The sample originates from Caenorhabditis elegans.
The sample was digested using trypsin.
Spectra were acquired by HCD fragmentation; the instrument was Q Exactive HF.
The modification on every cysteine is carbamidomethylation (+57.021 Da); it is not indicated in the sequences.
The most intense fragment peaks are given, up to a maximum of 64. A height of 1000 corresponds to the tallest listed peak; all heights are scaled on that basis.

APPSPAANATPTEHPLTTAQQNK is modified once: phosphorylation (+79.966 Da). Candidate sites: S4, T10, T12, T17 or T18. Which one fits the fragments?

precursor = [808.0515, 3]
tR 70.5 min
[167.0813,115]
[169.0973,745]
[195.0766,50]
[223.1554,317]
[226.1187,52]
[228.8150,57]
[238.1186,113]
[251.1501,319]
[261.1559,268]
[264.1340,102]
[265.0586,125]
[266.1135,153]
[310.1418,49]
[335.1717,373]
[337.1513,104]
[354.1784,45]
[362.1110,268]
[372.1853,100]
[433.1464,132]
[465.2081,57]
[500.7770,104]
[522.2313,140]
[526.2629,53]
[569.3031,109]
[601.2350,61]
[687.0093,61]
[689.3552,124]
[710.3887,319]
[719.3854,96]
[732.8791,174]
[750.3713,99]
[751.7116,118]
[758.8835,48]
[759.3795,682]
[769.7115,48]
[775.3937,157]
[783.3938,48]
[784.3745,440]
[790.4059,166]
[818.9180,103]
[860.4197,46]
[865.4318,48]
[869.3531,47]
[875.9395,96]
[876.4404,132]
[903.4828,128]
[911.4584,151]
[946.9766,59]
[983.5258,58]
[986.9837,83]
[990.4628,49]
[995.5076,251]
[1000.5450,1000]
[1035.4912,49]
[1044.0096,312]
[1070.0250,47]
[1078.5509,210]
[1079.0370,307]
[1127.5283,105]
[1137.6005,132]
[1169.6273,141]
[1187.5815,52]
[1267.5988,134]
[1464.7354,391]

Fits S4, not T10: b4 at 433.1464, y17^2 at 911.4584 and y19^2 at 995.5076. y13^2 at 732.8791, y19^2 at 995.5076 and y13 at 1464.7354 can be explained by S4 but not by T12. Supporting ion data: y19^2 at 995.5076, y9 at 1000.5450 and y13 at 1464.7354. Fit: S4, not T17. The modification is on S4: APPS(ph)PAANATPTEHPLTTAQQNK.

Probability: 99%
Ions assigned:
169.0973,b2
261.1559,y2
265.0586,int PS(ph)
335.1717,b4-H3PO4
354.1784,int PAAN
362.1110,int PPS(ph)
372.1853,y3-NH3
433.1464,b4
465.2081,int PTEH
500.7770,y9^2
526.2629,int PAANAT
569.3031,y10^2
601.2350,b6
689.3552,y6
732.8791,y13^2
759.3795,b9-H3PO4
775.3937,p-H3PO4^3
783.3938,y14^2
784.3745,y22^3
790.4059,y7
818.9180,y15^2
860.4197,b10-H3PO4
875.9395,y16^2
876.4404,y16^2 13C
903.4828,y8
911.4584,y17^2
946.9766,y18^2
983.5258,y9-NH3
986.9837,y19-NH3^2
995.5076,y19^2
1000.5450,y9
1078.5509,y21-H3PO4^2
1127.5283,y21^2
1137.6005,y10
1187.5815,b13-H3PO4
1464.7354,y13